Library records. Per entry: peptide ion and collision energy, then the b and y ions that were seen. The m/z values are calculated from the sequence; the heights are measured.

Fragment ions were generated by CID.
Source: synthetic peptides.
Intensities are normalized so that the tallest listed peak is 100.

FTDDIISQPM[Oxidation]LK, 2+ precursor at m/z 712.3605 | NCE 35
1) 249.1234(3) "b2"
2) 260.1969(2) "y2"
3) 364.1503(3) "b3"
4) 407.2323(1) "y3"
5) 416.7335(1) "y7++"
6) 479.1772(17) "b4"
7) 504.2850(100) "y4"
8) 530.7890(2) "y9++"
9) 588.3025(2) "y10++"
10) 592.2613(38) "b5"
11) 632.3436(19) "y5"
12) 638.8263(2) "y11++"
13) 705.3454(4) "b6"
14) 719.3756(47) "y6"
15) 792.3774(8) "b7"
16) 832.4597(73) "y7"
17) 920.4360(33) "b8"
18) 945.5438(8) "y8"
19) 1060.5707(4) "y9"
20) 1164.5242(2) "b10"
21) 1175.5977(9) "y10"
22) 1277.6083(6) "b11"

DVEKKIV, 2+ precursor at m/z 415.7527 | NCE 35
1) 118.0863(1) "y1"
2) 215.1026(37) "b2"
3) 231.1703(13) "y2"
4) 300.6712(1) "b5++"
5) 308.7050(12) "y5++"
6) 344.1452(8) "b3"
7) 357.2133(45) "b6++"
8) 358.2393(100) "y6++"
9) 359.2653(8) "y3"
10) 472.2402(3) "b4"
11) 487.3603(36) "y4"
12) 600.3351(31) "b5"
13) 616.4028(73) "y5"
14) 713.4192(32) "b6"

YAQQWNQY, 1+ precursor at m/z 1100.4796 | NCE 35
1) 363.1663(4) "b3"
2) 424.1827(2) "y3"
3) 491.2249(13) "b4"
4) 610.2620(15) "y4"
5) 677.3042(50) "b5"
6) 738.3206(15) "y5"
7) 791.3471(40) "b6"
8) 866.3792(21) "y6"
9) 919.4057(100) "b7"
10) 937.4163(6) "y7"

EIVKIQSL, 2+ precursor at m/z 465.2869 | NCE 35
1) 219.1339(100) "y2"
2) 243.1339(16) "b2"
3) 344.2236(18) "y6++"
4) 347.1925(26) "y3"
5) 399.7396(11) "b7++"
6) 400.7657(5) "y7++"
7) 588.3715(79) "y5"
8) 687.4399(37) "y6"
9) 711.4399(8) "b6"
10) 798.4720(5) "b7"

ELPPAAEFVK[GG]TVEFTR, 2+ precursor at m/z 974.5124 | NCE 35
1) 423.2350(2) "y3"
2) 552.2776(2) "y4"
3) 651.3461(1) "y5"
4) 752.3937(4) "y6"
5) 853.4490(100) "y14++"
6) 855.4247(1) "b8"
7) 909.9911(5) "y15++"
8) 954.4931(2) "b9"
9) 994.5316(4) "y7"
10) 1093.6000(2) "y8"
11) 1240.6685(2) "y9"
12) 1369.7111(2) "y10"
13) 1440.7482(1) "y11"
14) 1608.8380(2) "y13"

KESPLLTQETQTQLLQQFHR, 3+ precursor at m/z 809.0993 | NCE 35
1) 294.1561(3) "y4++"
2) 312.1779(16) "y2"
3) 345.1768(11) "b3"
4) 358.1854(3) "y5++"
5) 385.2263(3) "b7++"
6) 414.7274(5) "y6++"
7) 442.2296(5) "b4"
8) 459.2463(13) "y3"
9) 471.2694(5) "y7++"
10) 555.3137(8) "b5"
11) 564.3008(5) "b10++"
12) 585.8226(5) "y9++"
13) 587.3049(32) "y4"
14) 628.3301(8) "b11++"
15) 649.8518(8) "y10++"
16) 668.3978(26) "b6"
17) 678.8539(16) "b12++"
18) 700.3757(11) "y11++"
19) 715.3634(53) "y5"
20) 742.8832(16) "b13++"
21) 764.8970(16) "y12++"
22) 769.4454(16) "b7"
23) 799.4252(66) "b14++"
24) 828.4475(34) "y6"
25) 855.9673(5) "b15++"
26) 879.4501(45) "y14++"
27) 897.5040(5) "b8"
28) 919.9965(3) "b16++"
29) 935.9921(16) "y15++"
30) 941.5316(21) "y7"
31) 984.0258(3) "b17++"
32) 1026.5466(11) "b9"
33) 1041.0605(84) "y17++"
34) 1057.5601(8) "b18++"
35) 1069.5901(16) "y8"
36) 1084.5765(100) "y18++"
37) 1126.0895(24) "b19++"
38) 1127.5942(11) "b10"
39) 1149.0979(79) "y19++"
40) 1170.6378(11) "y9"
41) 1298.6964(5) "y10"
42) 1356.7006(5) "b12"
43) 1710.9272(3) "b15"

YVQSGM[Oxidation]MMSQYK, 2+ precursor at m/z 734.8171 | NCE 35
1) 263.1390(9) "b2"
2) 310.1761(14) "y2"
3) 391.1976(17) "b3"
4) 438.2347(6) "y3"
5) 467.6952(2) "y7++"
6) 478.2296(6) "b4"
7) 525.2667(42) "y4"
8) 535.2511(4) "b5"
9) 603.7512(100) "y10++"
10) 653.2855(9) "y11++"
11) 656.3073(16) "y5"
12) 682.2865(7) "b6"
13) 787.3477(16) "y6"
14) 813.3270(6) "b7"
15) 934.3831(12) "y7"
16) 944.3674(19) "b8"
17) 991.4046(35) "y8"
18) 1031.3995(5) "b9"
19) 1078.4366(69) "y9"
20) 1159.4580(17) "b10"
21) 1206.4951(28) "y10"
22) 1305.5636(3) "y11"
23) 1322.5214(17) "b11"

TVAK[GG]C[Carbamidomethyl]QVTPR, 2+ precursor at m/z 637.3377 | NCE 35
1) 201.1234(3) "b2"
2) 272.1717(31) "y2"
3) 373.2194(46) "y3"
4) 472.2878(9) "y4"
5) 501.7611(23) "y7++"
6) 514.2984(13) "b4"
7) 537.2797(100) "y8++"
8) 550.2819(2) "b9++"
9) 586.8138(5) "y9++"
10) 600.3464(12) "y5"
11) 674.3290(4) "b5"
12) 760.3770(33) "y6"
13) 802.3876(11) "b6"
14) 901.4560(36) "b7"
15) 1002.5150(36) "y7"
16) 1073.5520(16) "y8"

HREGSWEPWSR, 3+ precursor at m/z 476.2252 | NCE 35
1) 175.1190(2) "y1"
2) 262.1510(8) "y2"
3) 273.1452(32) "y4++"
4) 284.1353(2) "b5++"
5) 294.1673(3) "b2"
6) 377.1750(20) "b6++"
7) 423.2099(1) "b3"
8) 430.7061(1) "y6++"
9) 441.6963(100) "b7++"
10) 448.2303(13) "y3"
11) 490.2227(3) "b8++"
12) 545.2831(90) "y4"
13) 567.2634(3) "b5"
14) 583.2623(1) "b9++"
15) 626.7783(1) "b10++"
16) 645.3047(3) "y10++"
17) 674.3256(7) "y5"
18) 753.3427(8) "b6"
19) 882.3853(16) "b7"

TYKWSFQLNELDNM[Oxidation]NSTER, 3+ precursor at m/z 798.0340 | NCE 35
1) 265.1183(3) "b2"
2) 304.1616(6) "y2"
3) 377.1634(3) "y6++"
4) 393.2133(8) "b3"
5) 405.2092(15) "y3"
6) 434.1849(15) "y7++"
7) 471.2294(4) "b7++"
8) 492.2412(26) "y4"
9) 527.7715(3) "b8++"
10) 548.2404(18) "y9++"
11) 579.2925(11) "b4"
12) 584.7929(12) "b9++"
13) 606.2842(42) "y5"
14) 612.7617(9) "y10++"
15) 649.3142(26) "b10++"
16) 666.3246(13) "b5"
17) 669.7831(20) "y11++"
18) 705.8563(21) "b11++"
19) 726.3252(25) "y12++"
20) 753.3196(19) "y6"
21) 763.3698(28) "b12++"
22) 790.3545(5) "y13++"
23) 813.3930(15) "b6"
24) 820.3912(4) "b13++"
25) 863.8887(14) "y14++"
26) 867.3625(39) "y7"
27) 893.9089(18) "b14++"
28) 907.4047(10) "y15++"
29) 941.4516(29) "b7"
30) 950.9304(12) "b15++"
31) 982.3895(100) "y8"
32) 994.4464(12) "b16++"
33) 1000.4443(24) "y16++"
34) 1044.9702(2) "b17++"
35) 1054.5356(28) "b8"
36) 1064.4918(27) "y17++"
37) 1095.4735(42) "y9"
38) 1109.4915(11) "b18++"
39) 1168.5786(8) "b9"
40) 1224.5161(13) "y10"
41) 1297.6212(11) "b10"
42) 1338.5591(11) "y11"
43) 1410.7052(5) "b11"
44) 1451.6431(2) "y12"
45) 1525.7322(4) "b12"

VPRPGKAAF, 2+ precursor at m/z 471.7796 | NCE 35
1) 166.0863(21) "y1"
2) 197.1284(3) "b2"
3) 237.1234(19) "y2"
4) 254.1555(11) "b5++"
5) 295.6685(6) "y6++"
6) 308.1605(5) "y3"
7) 318.2030(7) "b6++"
8) 353.2296(45) "b3"
9) 373.7190(5) "y7++"
10) 389.2401(100) "b8++"
11) 422.2454(82) "y8++"
12) 436.2554(2) "y4"
13) 450.2823(1) "b4"
14) 507.3038(3) "b5"
15) 590.3297(20) "y6"
16) 635.3987(50) "b6"
17) 706.4359(36) "b7"
18) 746.4308(6) "y7"
19) 777.4730(14) "b8"
20) 843.4835(10) "y8"

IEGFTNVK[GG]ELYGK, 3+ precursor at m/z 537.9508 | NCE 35
1) 204.1343(2) "y2"
2) 243.1339(10) "b2"
3) 367.1976(5) "y3"
4) 426.2347(4) "y6++"
5) 475.7689(3) "y7++"
6) 480.2816(2) "y4"
7) 502.2640(1) "b8++"
8) 583.3142(5) "y9++"
9) 609.3243(7) "y5"
10) 656.8484(3) "y10++"
11) 662.3144(2) "b6"
12) 685.3591(100) "y11++"
13) 749.8804(26) "y12++"
14) 761.3828(2) "b7"
15) 851.4622(4) "y6"
16) 1003.5207(1) "b8"